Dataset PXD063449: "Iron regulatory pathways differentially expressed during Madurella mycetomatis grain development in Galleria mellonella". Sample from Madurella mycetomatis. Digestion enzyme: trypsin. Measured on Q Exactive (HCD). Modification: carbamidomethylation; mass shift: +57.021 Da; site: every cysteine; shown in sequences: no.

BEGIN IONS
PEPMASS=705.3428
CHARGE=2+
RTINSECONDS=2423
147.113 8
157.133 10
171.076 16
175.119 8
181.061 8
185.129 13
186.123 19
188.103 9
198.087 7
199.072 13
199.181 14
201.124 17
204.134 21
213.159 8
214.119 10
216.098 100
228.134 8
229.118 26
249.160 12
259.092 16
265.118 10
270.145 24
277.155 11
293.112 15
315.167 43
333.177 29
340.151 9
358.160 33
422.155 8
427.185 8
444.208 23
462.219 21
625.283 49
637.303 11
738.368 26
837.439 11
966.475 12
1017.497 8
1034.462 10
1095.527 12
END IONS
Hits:
1) TNVEEVIYEEGK	99%
PTMs: none
Calculated mass: 1408.6722 Da
Error: -0.8 ppm
Matched intensity: 82%
Backbone bonds with an ion: 10 of 11
Protein's organism: Madurella mycetomatis
Order not shown by the fragments: T1-N2
Interpreted peaks:
147.11	y1
204.13	y2
333.18	y3
462.22	y4
625.28	y5
738.37	y6
837.44	y7
966.48	y8
1095.53	y9
216.10	b2
315.17	b3
444.21	b4
186.12	y2-H2O
198.09	b2-H2O
199.07	b2-NH3
427.19	b4-NH3
188.10	a2
201.12	internal VE-CO
213.16	internal VI
214.12	internal NV
229.12	internal VE
249.16	internal IY-CO
259.09	internal EE
265.12	internal YE-CO
277.16	internal IY
293.11	internal YE
340.15	internal VEE-H2O
358.16	internal VEE
422.16	internal YEE